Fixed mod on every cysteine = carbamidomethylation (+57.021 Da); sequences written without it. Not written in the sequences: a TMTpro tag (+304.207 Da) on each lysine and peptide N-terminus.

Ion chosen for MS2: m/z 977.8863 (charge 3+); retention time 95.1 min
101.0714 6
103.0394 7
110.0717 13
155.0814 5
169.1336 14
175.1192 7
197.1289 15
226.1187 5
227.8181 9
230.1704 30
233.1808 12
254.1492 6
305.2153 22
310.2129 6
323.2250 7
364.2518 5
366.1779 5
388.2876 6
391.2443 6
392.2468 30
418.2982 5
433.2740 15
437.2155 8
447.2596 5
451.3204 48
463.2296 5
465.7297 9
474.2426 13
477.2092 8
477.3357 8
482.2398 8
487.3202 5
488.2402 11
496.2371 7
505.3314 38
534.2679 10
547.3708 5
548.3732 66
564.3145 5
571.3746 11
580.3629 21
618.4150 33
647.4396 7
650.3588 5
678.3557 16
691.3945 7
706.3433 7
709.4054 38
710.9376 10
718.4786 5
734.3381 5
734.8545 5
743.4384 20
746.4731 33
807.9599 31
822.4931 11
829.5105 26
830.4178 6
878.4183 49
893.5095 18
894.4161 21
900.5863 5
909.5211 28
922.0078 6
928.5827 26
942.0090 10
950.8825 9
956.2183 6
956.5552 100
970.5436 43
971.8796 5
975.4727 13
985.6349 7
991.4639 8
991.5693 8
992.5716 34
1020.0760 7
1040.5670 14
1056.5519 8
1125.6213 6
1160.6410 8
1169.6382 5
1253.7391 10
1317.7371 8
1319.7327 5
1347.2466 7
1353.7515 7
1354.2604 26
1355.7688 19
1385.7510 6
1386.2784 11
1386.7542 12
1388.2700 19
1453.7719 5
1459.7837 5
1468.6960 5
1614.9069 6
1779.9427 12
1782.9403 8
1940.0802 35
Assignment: SLLQM[Oxidation]VPLDEGASERPLQVPK
Confidence: 99%
Mass error: -0.9 ppm
Explained intensity: 49%
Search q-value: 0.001
Protein: Inositol polyphosphate 5-phosphatase OCRL (OCRL, Q01968)
Labelled peaks: immonium Q at 101.0714, whole tag at 305.2153, internal-VPL at 310.2129, a1 at 364.2518, b1 at 392.2468, y1 at 451.3204, a2 at 477.3357, b2-18 at 487.3202, b2 at 505.3314, y2 at 548.3732, y7^2 at 571.3746, b3 at 618.4150, y3 at 647.4396, a4 at 718.4786, y11^2 at 743.4384, b4 at 746.4731, y12^2 at 807.9599, b5-64 at 829.5105, b5 at 893.5095, y14^2 at 922.0078, b6-64 at 928.5827, parent-64^3 at 956.5552, y15^2 at 970.5436, parent-18^3 at 971.8796, y6 at 985.6349, b6 at 992.5716, y16^2 at 1020.0760, b9-64 at 1253.7391, b9 at 1317.7371, y12 at 1614.9069, y15 at 1940.0802

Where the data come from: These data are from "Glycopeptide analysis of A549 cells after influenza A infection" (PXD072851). enzyme=trypsin. Tandem mass spectra were obtained by HCD.